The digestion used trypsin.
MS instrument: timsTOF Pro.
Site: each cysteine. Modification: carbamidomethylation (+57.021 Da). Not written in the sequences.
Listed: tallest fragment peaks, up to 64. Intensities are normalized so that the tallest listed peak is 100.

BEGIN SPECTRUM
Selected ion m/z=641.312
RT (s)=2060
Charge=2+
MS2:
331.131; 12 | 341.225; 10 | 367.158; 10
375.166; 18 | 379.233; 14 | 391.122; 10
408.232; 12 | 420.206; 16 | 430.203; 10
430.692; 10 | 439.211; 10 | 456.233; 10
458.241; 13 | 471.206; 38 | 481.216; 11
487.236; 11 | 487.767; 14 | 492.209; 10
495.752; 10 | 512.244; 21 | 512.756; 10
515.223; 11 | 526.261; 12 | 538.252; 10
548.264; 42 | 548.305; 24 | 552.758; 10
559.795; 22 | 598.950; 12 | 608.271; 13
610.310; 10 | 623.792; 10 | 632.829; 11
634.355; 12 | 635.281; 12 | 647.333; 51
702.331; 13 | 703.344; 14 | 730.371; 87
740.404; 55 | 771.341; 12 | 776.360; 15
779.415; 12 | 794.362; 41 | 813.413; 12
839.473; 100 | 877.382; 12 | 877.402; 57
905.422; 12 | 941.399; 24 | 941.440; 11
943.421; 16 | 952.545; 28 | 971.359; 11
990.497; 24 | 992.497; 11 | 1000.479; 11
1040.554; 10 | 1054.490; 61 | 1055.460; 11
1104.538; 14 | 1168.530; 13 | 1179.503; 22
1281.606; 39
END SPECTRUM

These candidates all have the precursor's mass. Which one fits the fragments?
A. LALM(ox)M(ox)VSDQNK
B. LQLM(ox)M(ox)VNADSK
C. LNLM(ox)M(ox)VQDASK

C: LNLM(ox)M(ox)VQDASK. The b and y ion matches total 1 for A, 2 for B and 9 for C.

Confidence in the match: 99%
Peak identities:
375.166,internal NLM(ox)
420.206,y4
471.206,y8(2+)
548.264,y5
635.281,b5
647.333,y6
730.371,y7-64
776.360,y7-18
794.362,y7
877.402,y8-64
941.399,y8
1054.490,y9
1168.530,y10
1281.606,p